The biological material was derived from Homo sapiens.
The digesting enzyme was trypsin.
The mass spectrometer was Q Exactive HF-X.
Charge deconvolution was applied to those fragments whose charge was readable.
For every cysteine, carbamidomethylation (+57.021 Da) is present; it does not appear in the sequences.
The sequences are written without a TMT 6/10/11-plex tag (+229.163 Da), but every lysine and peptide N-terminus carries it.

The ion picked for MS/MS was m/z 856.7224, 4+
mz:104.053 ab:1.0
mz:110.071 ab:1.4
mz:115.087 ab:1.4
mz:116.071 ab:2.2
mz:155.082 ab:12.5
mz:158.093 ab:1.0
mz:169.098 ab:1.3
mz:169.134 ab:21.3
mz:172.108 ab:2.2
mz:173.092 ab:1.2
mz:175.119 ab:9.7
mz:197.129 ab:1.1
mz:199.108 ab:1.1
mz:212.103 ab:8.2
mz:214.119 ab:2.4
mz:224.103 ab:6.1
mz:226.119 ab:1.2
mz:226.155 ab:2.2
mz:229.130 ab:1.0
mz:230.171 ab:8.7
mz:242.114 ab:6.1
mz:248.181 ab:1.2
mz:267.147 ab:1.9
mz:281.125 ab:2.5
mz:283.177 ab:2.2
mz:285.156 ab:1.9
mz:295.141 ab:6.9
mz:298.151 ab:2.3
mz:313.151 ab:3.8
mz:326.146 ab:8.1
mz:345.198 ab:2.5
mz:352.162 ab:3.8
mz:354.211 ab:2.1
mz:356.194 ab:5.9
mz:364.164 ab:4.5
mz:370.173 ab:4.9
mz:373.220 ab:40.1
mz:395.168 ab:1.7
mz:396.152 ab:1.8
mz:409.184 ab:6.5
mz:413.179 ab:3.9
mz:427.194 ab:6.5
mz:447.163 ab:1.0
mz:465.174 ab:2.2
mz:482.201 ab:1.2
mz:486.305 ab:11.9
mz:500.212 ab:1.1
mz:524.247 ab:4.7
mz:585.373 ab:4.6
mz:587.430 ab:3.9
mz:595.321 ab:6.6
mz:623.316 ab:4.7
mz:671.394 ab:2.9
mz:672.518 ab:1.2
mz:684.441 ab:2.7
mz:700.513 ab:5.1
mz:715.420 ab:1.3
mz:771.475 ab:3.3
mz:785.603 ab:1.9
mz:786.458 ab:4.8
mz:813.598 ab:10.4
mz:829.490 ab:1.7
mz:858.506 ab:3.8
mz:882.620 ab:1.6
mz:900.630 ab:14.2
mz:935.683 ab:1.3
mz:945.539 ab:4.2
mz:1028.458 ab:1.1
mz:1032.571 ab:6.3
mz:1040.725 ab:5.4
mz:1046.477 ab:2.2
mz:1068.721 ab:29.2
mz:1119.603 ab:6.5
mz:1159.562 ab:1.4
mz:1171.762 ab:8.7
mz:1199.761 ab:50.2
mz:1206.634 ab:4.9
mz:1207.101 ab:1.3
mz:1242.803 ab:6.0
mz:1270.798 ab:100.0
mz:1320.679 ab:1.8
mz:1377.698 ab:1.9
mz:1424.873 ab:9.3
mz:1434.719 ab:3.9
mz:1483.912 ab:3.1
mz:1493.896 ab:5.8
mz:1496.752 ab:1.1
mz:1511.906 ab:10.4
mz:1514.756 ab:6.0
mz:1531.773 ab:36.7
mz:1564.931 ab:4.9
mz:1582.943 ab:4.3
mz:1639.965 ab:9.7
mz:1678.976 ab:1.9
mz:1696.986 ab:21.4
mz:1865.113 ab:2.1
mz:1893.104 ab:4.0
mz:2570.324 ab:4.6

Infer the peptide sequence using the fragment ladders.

Neutral precursor mass: 3422.860 Da, from m/z 856.7224 at charge 4+.

y ladder, starting at 19.018 for water plus a proton, read from the C-terminus:
y1 175.119: +156.101 = R
y3 373.220: +198.101 = a mass that would fit P + T
y4 486.305: +113.085 = L/I
y5 585.373: +99.068 = V
y6 684.441: +99.068 = V
y7 771.475: +87.034 = S
y8 858.506: +87.031 = S
y9 945.539: +87.033 = S
y10 1032.571: +87.032 = S
y11 1119.603: +87.032 = S
y12 1206.634: +87.031 = S
y13 1320.679: +114.045 = N
y14 1377.698: +57.019 = G
y15 1434.719: +57.021 = G
y16 1531.773: +97.054 = P
Remaining mass between the last y ion and MH+: 1892.09 = unidentified residues

From the N-terminus, the b series, with one proton (1.007) as its origin:
b1 587.430: +586.423 = K(+229.16) with the terminal +229.16
b2 700.513: +113.083 = L/I
b3 813.598: +113.085 = L/I
b4 900.630: +87.032 = S
b6 1068.721: +168.091 = a mass that would fit A + P
b7 1199.761: +131.040 = M
b8 1270.798: +71.037 = A
b10 1424.873: +154.075 = a mass that would fit G + P
b11 1511.906: +87.033 = S
b12 1582.943: +71.037 = A
b13 1639.965: +57.022 = G
b14 1696.986: +57.021 = G
b16 1893.104: +196.118 = a mass that would fit P + V

That gives KLLS<168.091>MA<154.075>SAGG<196.118>PGGNSSSSSSVVL<198.101>R; these steps do not settle the rest. L stands for leucine or isoleucine, which have the same mass.

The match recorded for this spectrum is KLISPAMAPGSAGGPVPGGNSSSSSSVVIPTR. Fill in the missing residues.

PA weighs 168.090, for the gap of 168.091.
PG weighs 154.074, for the gap of 154.075.
PV weighs 196.121, for the gap of 196.118.
PT weighs 198.100, for the gap of 198.101.
Peptide mass: 3422.860 Da (calculated).

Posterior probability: 99%
Assignments: 104.053 (immonium M) | 155.082 (PG internal) | 158.093 (y1-17) | 169.098 (PA internal) | 169.134 (PV-28 internal) | 175.119 (y1) | 197.129 (PV internal) | 199.108 (PT internal) | 212.103 (GGP internal) | 224.103 (PGS-18 internal) | 226.119 (APG internal) | 230.171 (whole tag) | 242.114 (PGS internal) | 313.151 (APGS internal) | 326.146 (PGGN internal) | 356.194 (y3-17) | 370.173 (PGSAG internal) | 373.220 (y3) | 413.179 (PGGNS internal) | 427.194 (PGSAGG internal) | 486.305 (y4) | 500.212 (PGGNSS internal) | 585.373 (y5) | 587.430 (b1) | 672.518 (a2) | 684.441 (y6) | 700.513 (b2) | 771.475 (y7) | 785.603 (a3) | 813.598 (b3) | 858.506 (y8) | 882.620 (b4-18) | 900.630 (b4) | 945.539 (y9) | 1032.571 (y10) | 1040.725 (a6) | 1068.721 (b6) | 1119.603 (y11) | 1171.762 (a7) | 1199.761 (b7) | 1206.634 (y12) | 1242.803 (a8) | 1270.798 (b8) | 1320.679 (y13) | 1377.698 (y14) | 1424.873 (b10) | 1434.719 (y15) | 1483.912 (a11) | 1493.896 (b11-18) | 1511.906 (b11) | 1514.756 (y16-17) | 1531.773 (y16) | 1564.931 (b12-18) | 1582.943 (b12) | 1639.965 (b13) | 1678.976 (b14-18) | 1696.986 (b14) | 1865.113 (a16) | 1893.104 (b16)